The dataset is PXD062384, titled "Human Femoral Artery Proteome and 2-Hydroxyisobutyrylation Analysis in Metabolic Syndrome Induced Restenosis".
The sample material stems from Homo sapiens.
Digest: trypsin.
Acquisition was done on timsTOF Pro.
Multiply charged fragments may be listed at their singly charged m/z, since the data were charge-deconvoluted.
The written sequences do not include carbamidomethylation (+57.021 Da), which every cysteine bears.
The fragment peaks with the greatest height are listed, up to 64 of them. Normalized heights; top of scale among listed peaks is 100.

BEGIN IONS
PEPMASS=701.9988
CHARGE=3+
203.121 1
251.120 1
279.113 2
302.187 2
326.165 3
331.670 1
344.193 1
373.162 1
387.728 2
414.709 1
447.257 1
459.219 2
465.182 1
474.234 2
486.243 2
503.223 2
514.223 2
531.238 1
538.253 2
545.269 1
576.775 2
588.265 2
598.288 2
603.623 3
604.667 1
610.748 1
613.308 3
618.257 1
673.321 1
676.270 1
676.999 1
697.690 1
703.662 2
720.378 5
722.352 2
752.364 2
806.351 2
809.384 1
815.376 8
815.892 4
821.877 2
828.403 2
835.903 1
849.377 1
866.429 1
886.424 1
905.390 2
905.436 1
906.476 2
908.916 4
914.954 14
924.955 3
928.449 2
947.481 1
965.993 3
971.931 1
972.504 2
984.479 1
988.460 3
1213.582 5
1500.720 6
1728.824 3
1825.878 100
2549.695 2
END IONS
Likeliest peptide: FMPVEGMVFCSVECKKR
Confidence: very strong, 99%
Modifications: only the fixed ones | Elemental formula: C91H146N24O25S4 | Calculated mass: 2102.9774 Da | Cleavages seen: 8 of 16 | Protein: Testin (TES, Q9UGI8) | Neutral mass: 2102.975 Da | Residues the ladder does not order: F1-M2, M7-V8, F9-C10, S11-V12, E13-R17
Interpreted peaks:
- y15, 1825.88
- y13^2, 815.38
- y12, 1500.72
- y9, 1213.58
- y5, 720.38
- y14, 1728.82
- y9-18^2, 598.29
- y7, 906.48
- b2, 279.11
- y11^2, 722.35
- a2, 251.12